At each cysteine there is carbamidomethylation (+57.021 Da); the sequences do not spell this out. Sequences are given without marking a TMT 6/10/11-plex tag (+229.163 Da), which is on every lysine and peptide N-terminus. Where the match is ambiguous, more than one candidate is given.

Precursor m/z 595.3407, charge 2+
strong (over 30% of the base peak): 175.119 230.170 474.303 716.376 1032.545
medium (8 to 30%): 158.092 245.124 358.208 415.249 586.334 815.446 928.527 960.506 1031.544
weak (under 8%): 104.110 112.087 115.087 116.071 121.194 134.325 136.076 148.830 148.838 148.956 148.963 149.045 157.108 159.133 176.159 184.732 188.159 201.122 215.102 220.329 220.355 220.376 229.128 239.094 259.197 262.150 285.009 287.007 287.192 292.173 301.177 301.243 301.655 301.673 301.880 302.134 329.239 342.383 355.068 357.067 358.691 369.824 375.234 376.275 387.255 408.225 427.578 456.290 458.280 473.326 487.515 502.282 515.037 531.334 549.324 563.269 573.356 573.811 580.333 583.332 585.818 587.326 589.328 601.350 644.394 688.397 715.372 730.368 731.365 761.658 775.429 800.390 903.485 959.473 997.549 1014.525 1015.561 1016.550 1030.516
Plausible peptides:
1) GQSVDVLSR - near certain
PTMs: only the fixed ones
Chemical formula: C47[13C]4H89N14[15N]O17
Monoisotopic mass: 1188.6665 Da
Backbone bonds with an ion: 8 of 8
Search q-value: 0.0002
Species: Oceanidesulfovibrio marinus
Observed mass: 1188.667 Da
Residues whose order the peaks leave open: none
Annotated peaks:
175.119,y1
262.150,y2
375.234,y3
474.303,y4
589.328,y5
688.397,y6
775.429,y7
903.485,y8
287.192,b1
415.249,b2
502.282,b3
601.350,b4
716.376,b5
815.446,b6
928.527,b7
1015.561,b8
157.108,y1-H2O
158.092,y1-NH3
245.124,y2-NH3
358.208,y3-NH3
456.290,y4-H2O
997.549,b8-H2O
259.197,a1
387.255,a2
573.356,a4
586.334,precursor-H2O++
201.122,int. LS
215.102,int. VD
302.134,int. SVD
112.087,R-NH3 immonium
230.170,intact tag

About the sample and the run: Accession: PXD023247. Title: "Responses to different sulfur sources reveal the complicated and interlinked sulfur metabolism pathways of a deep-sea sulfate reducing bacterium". Source species: Oceanidesulfovibrio marinus. Sample conditions: run type: fraction series; strain: CS1; material: cells. Peptides were produced with trypsin as the protease. Instrument used: Q Exactive Plus. Fragmentation used: HCD.